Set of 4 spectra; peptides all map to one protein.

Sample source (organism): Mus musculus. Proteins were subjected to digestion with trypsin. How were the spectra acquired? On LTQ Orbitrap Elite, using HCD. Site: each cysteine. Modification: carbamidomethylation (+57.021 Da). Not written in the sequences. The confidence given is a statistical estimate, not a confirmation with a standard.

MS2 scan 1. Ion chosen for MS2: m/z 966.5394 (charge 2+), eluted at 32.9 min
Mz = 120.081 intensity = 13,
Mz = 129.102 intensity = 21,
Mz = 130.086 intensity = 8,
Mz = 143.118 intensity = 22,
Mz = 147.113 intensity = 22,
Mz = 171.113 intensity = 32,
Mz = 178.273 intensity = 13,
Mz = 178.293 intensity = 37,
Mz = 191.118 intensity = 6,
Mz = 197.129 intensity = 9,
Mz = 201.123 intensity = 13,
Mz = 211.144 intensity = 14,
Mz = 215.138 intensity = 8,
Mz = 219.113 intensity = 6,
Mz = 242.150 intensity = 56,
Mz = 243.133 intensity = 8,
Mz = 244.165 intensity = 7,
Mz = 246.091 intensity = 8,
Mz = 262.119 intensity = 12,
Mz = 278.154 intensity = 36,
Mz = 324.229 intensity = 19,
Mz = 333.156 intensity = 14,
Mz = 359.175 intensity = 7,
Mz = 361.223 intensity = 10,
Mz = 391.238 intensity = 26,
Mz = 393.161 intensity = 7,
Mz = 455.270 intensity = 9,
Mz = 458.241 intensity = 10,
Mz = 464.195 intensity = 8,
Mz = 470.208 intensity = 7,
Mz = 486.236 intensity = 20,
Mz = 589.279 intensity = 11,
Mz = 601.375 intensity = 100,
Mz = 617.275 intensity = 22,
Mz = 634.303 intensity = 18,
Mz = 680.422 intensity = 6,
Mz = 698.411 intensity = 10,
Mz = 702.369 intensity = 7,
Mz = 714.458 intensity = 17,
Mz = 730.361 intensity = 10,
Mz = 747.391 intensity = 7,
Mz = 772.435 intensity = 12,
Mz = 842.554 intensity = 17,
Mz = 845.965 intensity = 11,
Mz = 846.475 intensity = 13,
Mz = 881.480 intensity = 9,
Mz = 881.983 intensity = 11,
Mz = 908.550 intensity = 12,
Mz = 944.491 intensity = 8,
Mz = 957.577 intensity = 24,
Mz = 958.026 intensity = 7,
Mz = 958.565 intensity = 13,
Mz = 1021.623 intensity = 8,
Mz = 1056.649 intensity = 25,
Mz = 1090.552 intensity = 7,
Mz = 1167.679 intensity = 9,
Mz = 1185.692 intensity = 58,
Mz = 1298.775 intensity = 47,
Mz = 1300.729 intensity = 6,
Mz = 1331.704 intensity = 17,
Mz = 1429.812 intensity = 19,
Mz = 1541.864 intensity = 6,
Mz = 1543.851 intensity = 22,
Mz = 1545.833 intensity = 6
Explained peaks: 147.113 y1 +K; 278.154 y2 +M; 391.238 y3 +L; 601.375 y5 +PL; 714.458 y6 +L; 842.554 y7 +K; 957.577 y8 +D; 1056.649 y9 +V; 1185.692 y10 +E; 1298.775 y11 +I; 1429.812 y12 +M; 1543.851 y13 +N; 772.435 y13(2+); 845.965 y14(2+) +F; 881.480 y15(2+) +A; 171.113 b2 +GL; 242.150 b3 +A; 634.303 b6 +FNM; 747.391 b7 +I; 1331.704 b12; 129.102 y1-H2O; 130.086 y1-NH3; 1167.679 y10-H2O; 486.236 b5-NH3; 617.275 b6-NH3; 730.361 b7-NH3; 143.118 a2; 958.026 precursor-NH3(2+); 191.118 int. AF-CO; 211.144 int. LP; 215.138 int. IE-CO; 219.113 int. AF; 243.133 int. IE; 246.091 int. NM; 262.119 int. FN; 324.229 int. LPL; 333.156 int. AFN; 359.175 int. NMI; 393.161 int. FNM; 455.270 int. PLLM; 464.195 int. AFNM; 120.081 immonium F; 881.983 y15(2+)+i
Suggested sequence: GLAFNMIEVDKLPLLMK
Assignment confidence: secure

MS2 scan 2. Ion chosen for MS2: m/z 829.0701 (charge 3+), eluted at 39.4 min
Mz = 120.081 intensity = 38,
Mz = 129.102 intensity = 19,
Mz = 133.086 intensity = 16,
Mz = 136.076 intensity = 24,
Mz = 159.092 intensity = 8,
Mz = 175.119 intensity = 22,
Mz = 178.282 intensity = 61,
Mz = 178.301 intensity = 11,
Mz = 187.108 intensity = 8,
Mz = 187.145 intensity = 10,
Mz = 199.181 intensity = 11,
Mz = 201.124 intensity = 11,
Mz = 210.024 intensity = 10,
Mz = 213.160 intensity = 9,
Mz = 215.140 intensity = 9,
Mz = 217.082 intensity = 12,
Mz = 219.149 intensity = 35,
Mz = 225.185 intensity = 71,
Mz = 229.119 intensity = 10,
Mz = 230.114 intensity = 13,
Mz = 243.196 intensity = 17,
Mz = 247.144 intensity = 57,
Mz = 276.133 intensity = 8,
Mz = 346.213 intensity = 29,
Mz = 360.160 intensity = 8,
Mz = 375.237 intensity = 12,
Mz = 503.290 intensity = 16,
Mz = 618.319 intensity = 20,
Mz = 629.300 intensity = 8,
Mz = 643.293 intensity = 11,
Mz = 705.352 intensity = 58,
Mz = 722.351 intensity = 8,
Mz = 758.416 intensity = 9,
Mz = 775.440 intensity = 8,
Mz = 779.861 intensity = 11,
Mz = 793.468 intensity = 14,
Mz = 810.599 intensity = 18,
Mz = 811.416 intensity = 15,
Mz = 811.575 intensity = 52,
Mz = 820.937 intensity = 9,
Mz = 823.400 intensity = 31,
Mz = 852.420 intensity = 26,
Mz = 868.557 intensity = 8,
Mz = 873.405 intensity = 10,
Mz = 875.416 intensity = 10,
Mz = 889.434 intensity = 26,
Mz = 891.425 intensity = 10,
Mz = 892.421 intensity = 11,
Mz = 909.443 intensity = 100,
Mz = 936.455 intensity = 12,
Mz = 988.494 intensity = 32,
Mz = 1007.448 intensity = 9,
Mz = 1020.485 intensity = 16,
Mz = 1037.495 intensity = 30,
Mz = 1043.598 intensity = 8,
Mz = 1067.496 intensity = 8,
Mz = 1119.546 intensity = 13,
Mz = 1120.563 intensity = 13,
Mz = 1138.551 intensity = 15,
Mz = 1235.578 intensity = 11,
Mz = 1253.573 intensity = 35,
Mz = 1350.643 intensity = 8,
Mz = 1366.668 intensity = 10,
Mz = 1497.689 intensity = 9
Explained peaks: 175.119 y1 +R; 375.237 y3 +SI; 503.290 y4 +Q; 618.319 y5 +D; 705.352 y6 +S; 852.420 y7 +F; 909.443 y8 +G; 1037.495 y9 +Q; 1138.551 y10 +T; 1253.573 y11 +D; 1366.668 y12 +I; 1497.689 y13 +M; 247.144 b2 +VF; 346.213 b3 +V; 889.434 b8; 988.494 b9 +V; 1119.546 b10 +M; 891.425 y8-H2O; 892.421 y8-NH3; 1020.485 y9-NH3; 1235.578 y11-H2O; 219.149 a2; 823.400 precursor-NH3(3+); 201.124 int. SI; 213.160 int. VL; 217.082 int. DT; 229.119 int. LD; 230.114 int. TQ; 360.160 int. MID; 120.081 immonium F
Suggested sequence: VFVLDEADVMIDTQGFSDQSIR
Assignment confidence: secure

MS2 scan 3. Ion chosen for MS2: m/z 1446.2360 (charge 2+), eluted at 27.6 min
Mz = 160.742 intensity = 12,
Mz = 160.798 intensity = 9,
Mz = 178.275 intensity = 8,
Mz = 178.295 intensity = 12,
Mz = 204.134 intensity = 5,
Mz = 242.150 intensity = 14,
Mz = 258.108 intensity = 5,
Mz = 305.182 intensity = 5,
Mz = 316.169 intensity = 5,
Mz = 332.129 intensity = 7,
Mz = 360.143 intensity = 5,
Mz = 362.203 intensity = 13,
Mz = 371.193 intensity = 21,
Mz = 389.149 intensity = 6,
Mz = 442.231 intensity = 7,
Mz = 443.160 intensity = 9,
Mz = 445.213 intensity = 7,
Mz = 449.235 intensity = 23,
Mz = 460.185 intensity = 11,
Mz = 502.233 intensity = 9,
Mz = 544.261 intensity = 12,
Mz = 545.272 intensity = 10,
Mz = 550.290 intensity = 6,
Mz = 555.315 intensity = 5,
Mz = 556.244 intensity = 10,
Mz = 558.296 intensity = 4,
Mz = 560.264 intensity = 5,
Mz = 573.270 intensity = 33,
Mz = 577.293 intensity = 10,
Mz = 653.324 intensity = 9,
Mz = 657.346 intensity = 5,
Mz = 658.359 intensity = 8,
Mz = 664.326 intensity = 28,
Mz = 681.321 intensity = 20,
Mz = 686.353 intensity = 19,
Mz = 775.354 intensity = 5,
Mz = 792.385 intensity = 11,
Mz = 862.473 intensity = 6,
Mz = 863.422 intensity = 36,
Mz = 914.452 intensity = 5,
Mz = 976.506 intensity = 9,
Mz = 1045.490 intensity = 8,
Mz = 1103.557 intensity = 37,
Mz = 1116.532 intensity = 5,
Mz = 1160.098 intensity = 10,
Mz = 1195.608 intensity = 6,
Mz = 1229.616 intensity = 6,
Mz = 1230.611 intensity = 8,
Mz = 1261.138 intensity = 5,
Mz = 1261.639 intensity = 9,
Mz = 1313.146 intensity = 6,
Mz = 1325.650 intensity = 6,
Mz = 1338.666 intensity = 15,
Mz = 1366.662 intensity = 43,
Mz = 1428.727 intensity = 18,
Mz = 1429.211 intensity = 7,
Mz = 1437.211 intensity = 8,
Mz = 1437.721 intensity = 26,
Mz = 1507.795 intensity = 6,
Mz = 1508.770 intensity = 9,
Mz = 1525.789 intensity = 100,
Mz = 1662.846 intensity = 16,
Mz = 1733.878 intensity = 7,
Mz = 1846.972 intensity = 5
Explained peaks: 204.134 y2 +GK; 305.182 y3 +T; 362.203 y4 +G; 449.235 y5 +S; 577.293 y6 +Q; 664.326 y7 +S; 792.385 y8 +Q; 863.422 y9 +A; 976.506 y10 +I; 1525.789 y15; 1662.846 y16 +H; 1733.878 y17 +A; 1846.972 y18 +L; 1103.557 y21(2+) +PMM; 1160.098 y22(2+) +L; 1195.608 y23(2+) +A; 1261.138 y24(2+) +M; 1325.650 y25(2+) +E; 242.150 b2 +IQ; 371.193 b3 +E; 502.233 b4 +M; 573.270 b5 +A; 686.353 b6 +L; 914.452 b8 +PM; 1045.490 b9 +M; 1229.616 b11 +LA; 1366.662 b12 +H; 560.264 y6-NH3; 775.354 y8-NH3; 657.346 y13-H2O(2+); 1507.795 y15-H2O; 1508.770 y15-NH3; 556.244 b5-NH3; 545.272 a5; 658.359 a6; 1338.666 a12; 1437.211 precursor-H2O(2+); 1437.721 precursor-NH3(2+); 258.108 int. QE; 316.169 int. MAL; 332.129 int. EMA; 360.143 int. PMM; 389.149 int. QEM; 445.213 int. EMAL; 460.185 int. QEMA; 544.261 int. PMMLA; 681.321 int. PMMLAH; 1230.611 b11+i; 1261.639 y24(2+)+i
Suggested sequence: IQEMALPMMLAHPPQNLIAQSQSGTGK
Assignment confidence: secure

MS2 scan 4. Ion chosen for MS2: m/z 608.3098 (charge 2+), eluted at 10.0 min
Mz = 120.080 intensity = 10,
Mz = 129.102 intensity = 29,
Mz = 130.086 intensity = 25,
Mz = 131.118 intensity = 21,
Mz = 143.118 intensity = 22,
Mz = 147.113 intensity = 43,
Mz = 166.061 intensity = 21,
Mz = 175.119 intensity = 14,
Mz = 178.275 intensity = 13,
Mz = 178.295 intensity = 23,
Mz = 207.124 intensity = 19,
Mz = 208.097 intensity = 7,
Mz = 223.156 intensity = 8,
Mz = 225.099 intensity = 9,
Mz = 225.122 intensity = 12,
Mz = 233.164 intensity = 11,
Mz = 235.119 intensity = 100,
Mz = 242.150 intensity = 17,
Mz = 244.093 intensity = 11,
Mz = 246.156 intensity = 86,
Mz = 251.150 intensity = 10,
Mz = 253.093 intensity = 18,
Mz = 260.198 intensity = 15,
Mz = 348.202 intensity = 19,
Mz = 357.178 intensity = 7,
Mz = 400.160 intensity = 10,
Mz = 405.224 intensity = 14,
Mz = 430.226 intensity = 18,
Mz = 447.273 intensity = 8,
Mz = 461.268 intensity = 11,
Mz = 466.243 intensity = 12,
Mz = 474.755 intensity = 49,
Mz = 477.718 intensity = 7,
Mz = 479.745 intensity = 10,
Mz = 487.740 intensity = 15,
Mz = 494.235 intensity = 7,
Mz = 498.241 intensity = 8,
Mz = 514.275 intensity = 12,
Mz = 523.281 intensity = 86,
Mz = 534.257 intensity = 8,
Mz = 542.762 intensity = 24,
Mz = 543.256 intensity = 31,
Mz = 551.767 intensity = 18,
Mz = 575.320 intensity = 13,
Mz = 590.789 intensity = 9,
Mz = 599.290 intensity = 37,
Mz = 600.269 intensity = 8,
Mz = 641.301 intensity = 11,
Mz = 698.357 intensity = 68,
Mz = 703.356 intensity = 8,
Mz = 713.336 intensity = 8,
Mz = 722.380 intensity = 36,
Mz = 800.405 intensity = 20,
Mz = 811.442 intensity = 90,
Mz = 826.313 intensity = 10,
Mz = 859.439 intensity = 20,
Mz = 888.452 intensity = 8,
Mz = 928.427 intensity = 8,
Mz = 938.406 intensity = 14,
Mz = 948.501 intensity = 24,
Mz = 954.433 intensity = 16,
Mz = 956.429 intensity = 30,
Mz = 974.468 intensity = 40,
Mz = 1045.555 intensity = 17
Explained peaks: 147.113 y1 +K; 260.198 y2 +I; 461.268 y4 +SN; 575.320 y5 +N; 722.380 y6 +F; 859.439 y7 +H; 430.226 y7(2+); 974.468 y8 +D; 487.740 y8(2+); 551.767 y9(2+) +Q; 242.150 b2 +IQ; 357.178 b3 +D; 494.235 b4 +H; 641.301 b5 +F; 956.429 b8 +NSN; 129.102 y1-H2O; 130.086 y1-NH3; 542.762 y9-H2O(2+); 543.256 y9-NH3(2+); 225.122 b2-NH3; 938.406 b8-H2O; 466.243 a4; 928.427 a8; 400.160 int. DHF; 120.080 immonium F
Suggested sequence: IQDHFNSNIK
Assignment confidence: secure

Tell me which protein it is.
ATP-dependent RNA helicase DDX25 (Ddx25, Q9QY15).

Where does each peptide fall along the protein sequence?
IQEMALPMMLAHPPQNLIAQSQSGTGK (124-150), VFVLDEADVMIDTQGFSDQSIR (244-265), GLAFNMIEVDKLPLLMK (443-459), IQDHFNSNIK (460-469).

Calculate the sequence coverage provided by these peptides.
Of the 484 residues in the protein, the peptides cover 76, or 16%.